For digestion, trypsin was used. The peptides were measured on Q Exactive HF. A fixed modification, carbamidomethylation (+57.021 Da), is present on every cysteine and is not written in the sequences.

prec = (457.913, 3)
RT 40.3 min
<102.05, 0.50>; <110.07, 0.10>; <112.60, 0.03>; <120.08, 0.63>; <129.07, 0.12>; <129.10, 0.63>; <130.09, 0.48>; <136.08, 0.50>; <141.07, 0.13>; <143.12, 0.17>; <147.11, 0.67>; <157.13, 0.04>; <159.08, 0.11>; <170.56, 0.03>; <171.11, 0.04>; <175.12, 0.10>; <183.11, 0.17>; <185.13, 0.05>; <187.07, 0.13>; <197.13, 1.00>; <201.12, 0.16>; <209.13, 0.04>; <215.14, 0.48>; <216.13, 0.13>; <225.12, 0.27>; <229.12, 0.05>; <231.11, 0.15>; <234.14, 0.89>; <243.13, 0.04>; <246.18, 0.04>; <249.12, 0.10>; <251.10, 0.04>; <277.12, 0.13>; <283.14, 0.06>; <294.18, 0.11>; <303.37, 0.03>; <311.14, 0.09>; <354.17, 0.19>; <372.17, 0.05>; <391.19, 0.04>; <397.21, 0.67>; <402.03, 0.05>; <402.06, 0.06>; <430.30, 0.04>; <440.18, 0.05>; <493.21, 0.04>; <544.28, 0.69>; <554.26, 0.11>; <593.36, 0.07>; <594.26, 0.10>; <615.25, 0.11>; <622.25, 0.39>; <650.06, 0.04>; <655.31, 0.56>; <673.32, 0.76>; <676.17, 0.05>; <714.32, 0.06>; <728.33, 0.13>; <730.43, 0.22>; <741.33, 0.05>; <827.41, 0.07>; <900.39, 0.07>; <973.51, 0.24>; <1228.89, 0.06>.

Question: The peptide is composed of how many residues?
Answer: 12 residues in total.

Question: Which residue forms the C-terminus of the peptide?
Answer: Lysine (K)

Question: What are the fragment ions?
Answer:
ion	m/z
immonium H	110.07
y1-H2O	129.10
y1-NH3	130.09
immonium Y	136.08
y1	147.11
a2	201.12
b2	229.12
y2	246.18
y4	430.30
y5	593.36
y6	730.43
y8	973.51

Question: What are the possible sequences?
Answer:
  LDAVDQHYALVK (99%)

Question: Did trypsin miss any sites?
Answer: No missed cleavages.

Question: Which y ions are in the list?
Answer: y1, y2, y4, y5, y6 and y8.